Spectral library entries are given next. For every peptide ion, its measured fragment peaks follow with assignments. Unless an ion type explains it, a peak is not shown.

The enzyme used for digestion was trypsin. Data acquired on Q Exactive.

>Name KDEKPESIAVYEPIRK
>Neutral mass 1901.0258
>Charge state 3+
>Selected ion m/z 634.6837
m/z (Th)  INTENSITY  assignment
136.076  14  Y immonium
147.113  20  y1
200.139  3  y3-NH3^2+
226.119  15  b2-H2O
227.103  6  b2-NH3
244.130  15  b2
314.135  3  internal PES
455.243  5  b8-H2O^2+
501.268  6  b4
513.352  78  y4
642.396  35  y5
788.429  5  y6-NH3
805.458  100  y6
814.399  4  b7
899.486  20  a8
904.524  43  y7
927.480  4  b8
975.564  56  y8
998.517  26  b9
1080.563  5  b10-NH3
1088.641  5  y9
ID confidence: near certain

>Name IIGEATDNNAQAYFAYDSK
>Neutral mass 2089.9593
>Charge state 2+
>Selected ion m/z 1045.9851
m/z (Th)  INTENSITY  assignment
147.112  10  y1
171.113  4  internal IG
187.072  19  internal GE
199.181  61  a2
201.087  4  internal EA
227.176  25  b2
234.145  50  y2
235.108  3  internal AY
258.109  25  internal GEA
284.197  19  b3
300.156  17  internal IGE
331.126  4  internal TDN
349.172  29  y3
350.137  3  internal AYD
359.156  4  internal GEAT
371.192  21  internal IGEA
382.178  15  internal AYF
385.245  5  a4
413.241  9  b4
415.157  3  internal DNNA
497.206  4  internal FAYD
512.236  55  y4
565.257  4  y5-H2O
583.273  75  y5
712.330  3  y6-H2O
730.342  100  y6
893.405  80  y7
946.430  4  y8-H2O
964.444  91  y8
1075.477  32  y9-NH3
1092.502  35  y9
1163.538  45  y10
1277.583  38  y11
1391.618  21  y12
1506.641  27  y13
1607.693  41  y14
1660.721  5  y15-H2O
1678.740  8  y15
1846.785  5  y17-H2O
1864.807  16  y17
ID confidence: near certain

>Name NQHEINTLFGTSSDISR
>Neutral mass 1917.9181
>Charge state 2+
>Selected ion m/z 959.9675
m/z (Th)  INTENSITY  assignment
175.120  17  y1
216.098  3  internal NT
226.082  5  b2-NH3
239.114  8  internal HE-CO
249.099  8  internal HE-H2O
262.152  5  y2
267.109  42  internal HE
362.158  30  b3-H2O
362.181  11  internal HEI-H2O
363.141  7  b3-NH3
375.235  49  y3
380.168  45  b3
380.193  10  internal HEI
395.169  6  internal QHE
492.182  26  b4-NH3
494.237  7  internal HEIN
509.211  60  b4
577.297  4  y5
622.297  15  b5
664.331  11  y6
736.342  5  b6
765.378  6  y7
822.395  85  y8
894.440  5  y16-NH3^2+
933.459  9  b8-NH3
951.465  8  precursor-NH3^2+
969.465  100  y9
1082.546  48  y10
1183.593  20  y11
1280.617  25  y12-NH3
1297.637  47  y12
1393.697  8  y13-NH3
1410.714  30  y13
1522.748  44  y14-NH3
1539.764  23  y14
ID confidence: near certain

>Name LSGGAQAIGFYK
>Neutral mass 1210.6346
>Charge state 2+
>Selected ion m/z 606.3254
m/z (Th)  INTENSITY  assignment
84.044  3  Q-NH3 immonium
84.082  10  K-NH3 immonium
86.097  100  L/I immonium
101.072  7  Q immonium
120.081  7  F immonium
129.066  3  internal GA
129.102  12  y1-H2O
130.086  7  y1-NH3
136.076  14  Y immonium
145.061  3  internal SG
147.113  11  y1
157.134  5  internal AI-CO
173.129  23  a2
177.103  2  internal GF-CO
183.113  6  b2-H2O
185.129  5  internal AI
200.103  5  internal AQ
201.124  13  b2
202.082  9  internal SGG
205.098  2  internal GF
240.134  4  b3-H2O
242.150  4  internal AIG
257.125  4  internal GAQ
273.120  9  internal SGGA
292.167  2  y2-H2O
310.176  19  y2
313.189  2  internal QAI
314.147  2  internal GGAQ
318.183  2  internal IGF
328.162  3  internal GAQA
341.184  2  y6-NH3^2+
389.220  2  internal AIGF
457.245  12  y3
514.267  51  b6
541.275  2  y11-NH3^2+
567.294  2  b7-H2O
585.301  3  b7
627.352  27  y5
698.389  38  b8
809.421  18  y7-NH3
826.449  14  y7
897.484  8  y8
954.501  6  y9
1011.527  33  y10
1080.553  2  y11-H2O
1081.556  2  y11-H2O 13C
1098.559  28  y11
ID confidence: near certain